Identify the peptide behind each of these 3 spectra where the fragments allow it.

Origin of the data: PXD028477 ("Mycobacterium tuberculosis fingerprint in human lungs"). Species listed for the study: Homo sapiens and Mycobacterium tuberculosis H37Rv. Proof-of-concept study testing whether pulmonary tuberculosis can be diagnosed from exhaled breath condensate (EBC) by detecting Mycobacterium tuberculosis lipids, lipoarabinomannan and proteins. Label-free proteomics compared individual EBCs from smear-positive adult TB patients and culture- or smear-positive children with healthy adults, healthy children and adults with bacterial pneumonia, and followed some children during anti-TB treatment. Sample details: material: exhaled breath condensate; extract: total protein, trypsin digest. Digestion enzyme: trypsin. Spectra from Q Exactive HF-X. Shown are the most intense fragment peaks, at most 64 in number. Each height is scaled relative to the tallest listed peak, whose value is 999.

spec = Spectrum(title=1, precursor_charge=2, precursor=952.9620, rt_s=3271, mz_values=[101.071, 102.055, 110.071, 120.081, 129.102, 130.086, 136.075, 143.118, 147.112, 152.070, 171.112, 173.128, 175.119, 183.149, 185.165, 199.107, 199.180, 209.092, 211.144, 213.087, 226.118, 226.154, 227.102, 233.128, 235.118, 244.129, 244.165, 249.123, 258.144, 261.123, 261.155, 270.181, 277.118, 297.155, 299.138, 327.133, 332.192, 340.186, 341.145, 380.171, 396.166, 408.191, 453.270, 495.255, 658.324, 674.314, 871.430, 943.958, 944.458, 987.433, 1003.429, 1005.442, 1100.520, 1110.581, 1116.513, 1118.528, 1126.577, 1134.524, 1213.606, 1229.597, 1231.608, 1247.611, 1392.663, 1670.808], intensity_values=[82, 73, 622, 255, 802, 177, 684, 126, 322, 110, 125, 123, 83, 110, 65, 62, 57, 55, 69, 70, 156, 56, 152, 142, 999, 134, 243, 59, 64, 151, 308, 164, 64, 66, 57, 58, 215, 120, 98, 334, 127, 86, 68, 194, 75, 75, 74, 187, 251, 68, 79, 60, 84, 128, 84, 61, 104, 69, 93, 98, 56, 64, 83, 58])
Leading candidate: HPYFYAP(ox)ELLYYANK
P(correct): 40%
Could also be: none of these (confidence 60%)
Measured neutral mass: 1903.909 Da
What each peak is: [(102.055, "immonium E"), (110.071, "immonium H"), (120.081, "immonium F"), (129.102, "y1-H2O"), (130.086, "y1-NH3"), (136.075, "immonium Y"), (147.112, "y1"), (233.128, "int(PY-CO)"), (235.118, "b2"), (244.129, "y2-NH3"), (261.123, "int(PY)"), (261.155, "y2"), (299.138, "int(YY-CO)"), (327.133, "int(YY)"), (332.192, "y3"), (380.171, "b3-H2O"), (408.191, "int(PYF)"), (495.255, "y4"), (658.324, "y5"), (943.958, "precursor-H2O^2"), (944.458, "precursor-NH3^2"), (1003.429, "b8-H2O"), (1116.513, "b9-H2O"), (1126.577, "y9"), (1134.524, "b9"), (1229.597, "b10-H2O"), (1247.611, "b10"), (1392.663, "b11-H2O"), (1670.808, "y13")]

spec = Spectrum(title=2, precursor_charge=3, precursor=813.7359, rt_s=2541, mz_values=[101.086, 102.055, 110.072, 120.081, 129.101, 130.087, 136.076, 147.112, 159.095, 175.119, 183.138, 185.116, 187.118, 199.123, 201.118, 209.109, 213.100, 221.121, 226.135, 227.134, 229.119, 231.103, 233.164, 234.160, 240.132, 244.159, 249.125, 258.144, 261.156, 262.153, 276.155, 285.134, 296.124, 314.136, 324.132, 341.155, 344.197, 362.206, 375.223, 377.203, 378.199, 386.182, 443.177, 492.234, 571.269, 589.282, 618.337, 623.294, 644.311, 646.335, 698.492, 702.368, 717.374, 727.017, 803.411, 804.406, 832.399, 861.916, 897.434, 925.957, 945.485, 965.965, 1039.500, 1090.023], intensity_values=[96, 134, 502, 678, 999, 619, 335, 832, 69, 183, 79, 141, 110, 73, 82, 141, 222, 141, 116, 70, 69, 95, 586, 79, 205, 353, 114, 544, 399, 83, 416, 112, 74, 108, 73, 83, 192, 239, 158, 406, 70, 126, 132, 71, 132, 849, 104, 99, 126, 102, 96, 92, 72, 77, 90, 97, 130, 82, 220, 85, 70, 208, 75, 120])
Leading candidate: unidentified
Measured neutral mass: 2438.186 Da

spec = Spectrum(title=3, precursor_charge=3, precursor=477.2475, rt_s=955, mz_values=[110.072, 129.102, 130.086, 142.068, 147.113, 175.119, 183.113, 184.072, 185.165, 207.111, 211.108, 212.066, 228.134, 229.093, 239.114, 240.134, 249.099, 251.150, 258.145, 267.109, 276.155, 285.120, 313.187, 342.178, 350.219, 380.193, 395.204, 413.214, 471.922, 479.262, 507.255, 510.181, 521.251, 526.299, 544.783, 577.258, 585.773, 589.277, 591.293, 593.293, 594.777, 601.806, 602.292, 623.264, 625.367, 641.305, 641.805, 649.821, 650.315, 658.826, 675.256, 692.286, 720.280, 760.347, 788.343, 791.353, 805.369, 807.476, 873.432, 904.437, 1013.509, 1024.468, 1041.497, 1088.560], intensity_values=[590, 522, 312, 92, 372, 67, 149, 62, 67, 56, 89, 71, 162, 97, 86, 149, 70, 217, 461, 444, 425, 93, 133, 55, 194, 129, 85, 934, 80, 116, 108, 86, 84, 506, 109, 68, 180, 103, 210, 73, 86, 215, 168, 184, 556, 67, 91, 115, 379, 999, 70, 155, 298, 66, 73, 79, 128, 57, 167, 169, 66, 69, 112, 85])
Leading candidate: QVNAIVDE(cam)VEEK
P(correct): 15%
Could also be: QVNAIVDEVE(cam)EK (confidence 15%); QVNAIVD(cam)EVEEK (confidence 10%); none of these (confidence 60%)
Measured neutral mass: 1428.721 Da
What each peak is (best match): [(129.102, "y1-H2O"), (130.086, "y1-NH3"), (147.113, "y1"), (211.108, "b2-NH3"), (228.134, "b2"), (258.145, "y2-H2O"), (276.155, "y2"), (342.178, "b3"), (395.204, "b4-H2O"), (413.214, "b4"), (526.299, "b5"), (544.783, "y9^2"), (593.293, "y10-NH3^2"), (601.806, "y10^2"), (625.367, "b6"), (788.343, "y6-NH3"), (805.369, "y6"), (904.437, "y7"), (1088.560, "y9")]